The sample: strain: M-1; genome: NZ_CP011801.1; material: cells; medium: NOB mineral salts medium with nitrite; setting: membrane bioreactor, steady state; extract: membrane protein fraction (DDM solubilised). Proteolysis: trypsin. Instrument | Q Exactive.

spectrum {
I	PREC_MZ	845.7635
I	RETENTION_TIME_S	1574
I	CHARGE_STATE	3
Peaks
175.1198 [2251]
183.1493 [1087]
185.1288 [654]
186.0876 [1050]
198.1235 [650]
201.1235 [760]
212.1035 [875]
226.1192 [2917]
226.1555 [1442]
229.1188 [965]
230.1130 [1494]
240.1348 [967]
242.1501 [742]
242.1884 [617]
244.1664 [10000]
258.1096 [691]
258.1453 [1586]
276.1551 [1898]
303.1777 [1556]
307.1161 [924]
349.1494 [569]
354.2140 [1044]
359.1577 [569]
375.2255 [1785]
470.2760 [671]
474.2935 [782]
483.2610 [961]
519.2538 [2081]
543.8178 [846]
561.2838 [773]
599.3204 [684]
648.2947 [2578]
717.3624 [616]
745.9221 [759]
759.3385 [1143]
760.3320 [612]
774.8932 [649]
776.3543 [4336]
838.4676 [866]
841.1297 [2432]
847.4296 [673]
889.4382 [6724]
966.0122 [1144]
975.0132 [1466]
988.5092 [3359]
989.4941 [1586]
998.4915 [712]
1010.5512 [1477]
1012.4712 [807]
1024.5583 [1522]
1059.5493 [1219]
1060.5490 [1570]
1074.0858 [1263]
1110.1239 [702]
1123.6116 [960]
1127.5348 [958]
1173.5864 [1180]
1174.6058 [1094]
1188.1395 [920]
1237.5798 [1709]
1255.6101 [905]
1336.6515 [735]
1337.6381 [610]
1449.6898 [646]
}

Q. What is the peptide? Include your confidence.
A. ALKQGTITQEEYNAVIQESEQR (99%)

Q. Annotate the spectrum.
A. 175.1198: y1, 185.1288: b2, 303.1777: y2, 349.1494: internal-YNA, 359.1577: internal-TQE, 519.2538: y4, 648.2947: y5, 776.3543: y6, 889.4382: y7, 988.5092: y8, 1059.5493: y9, 1060.5490: y9 isotope, 1173.5864: y10, 1336.6515: y11

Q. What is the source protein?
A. Putative Anion-selective porin (NITMOv2_1528, A0A0K2GAI7), residues 65 to 86.

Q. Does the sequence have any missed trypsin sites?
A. missed=1; after K3.